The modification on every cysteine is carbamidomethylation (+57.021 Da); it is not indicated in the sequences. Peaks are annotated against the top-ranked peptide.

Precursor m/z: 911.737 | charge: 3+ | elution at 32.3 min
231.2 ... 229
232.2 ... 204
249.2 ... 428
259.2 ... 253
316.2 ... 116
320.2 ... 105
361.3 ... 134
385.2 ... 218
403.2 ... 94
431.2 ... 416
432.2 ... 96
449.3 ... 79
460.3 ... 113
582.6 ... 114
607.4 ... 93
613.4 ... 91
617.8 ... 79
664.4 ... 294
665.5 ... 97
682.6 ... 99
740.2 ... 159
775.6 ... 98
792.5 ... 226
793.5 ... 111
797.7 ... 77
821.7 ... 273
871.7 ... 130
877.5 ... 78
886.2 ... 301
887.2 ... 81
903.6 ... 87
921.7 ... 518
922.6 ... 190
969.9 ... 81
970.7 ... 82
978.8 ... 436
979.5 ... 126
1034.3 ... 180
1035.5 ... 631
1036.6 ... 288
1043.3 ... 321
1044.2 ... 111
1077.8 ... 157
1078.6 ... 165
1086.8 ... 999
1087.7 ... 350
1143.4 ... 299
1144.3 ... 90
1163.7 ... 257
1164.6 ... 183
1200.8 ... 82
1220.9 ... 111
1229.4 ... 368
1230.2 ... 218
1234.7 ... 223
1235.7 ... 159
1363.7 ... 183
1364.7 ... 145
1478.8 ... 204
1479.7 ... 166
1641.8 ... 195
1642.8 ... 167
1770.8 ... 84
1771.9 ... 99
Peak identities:
mz,ion
1086.8,y19 2+
1035.5,y9
921.7,y16 2+
978.8,y17 2+
249.2,a2
431.2,b4-H2O
1229.4,y22 2+
1043.3,y18 2+
886.2,y15 2+
1143.4,y20 2+
664.4,y6
1036.6,y9 isotope
821.7,y14 2+
1163.7,y10
259.2,b2-H2O
792.5,y7
1234.7,y11
1478.8,y13
232.2,y2
1641.8,y14
1363.7,y12
1164.6,y10 isotope
1034.3,y18-H2O 2+
1642.8,y14 isotope
1479.7,y13 isotope
740.2,y13 2+
1235.7,y11 isotope
1364.7,y12 isotope
361.3,y3
316.2,b3-H2O
582.6,y10 2+
460.3,y4
793.5,y7 isotope
1771.9,y15 isotope
682.6,y12 2+
665.5,y6 isotope
432.2,b4-H2O isotope
607.4,y5
1770.8,y15
1200.8,y21 2+
617.8,y11 2+
449.3,b4
Candidates, best first:
1) EFGDLSENAEYDEAKNEQGFVEGR [99%]
Calculated monoisotopic mass: 2732.1838 Da | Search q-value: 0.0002 | Residues whose order the peaks leave open: E1-F2, N16-E17, G23-R24

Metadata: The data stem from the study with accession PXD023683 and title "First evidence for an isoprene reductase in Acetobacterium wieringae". Digest: trypsin. The mass spectrometer used was Orbitrap Fusion Lumos, with HCD as the fragmentation method. MS2 resolution: low (0.5 m/z tolerance).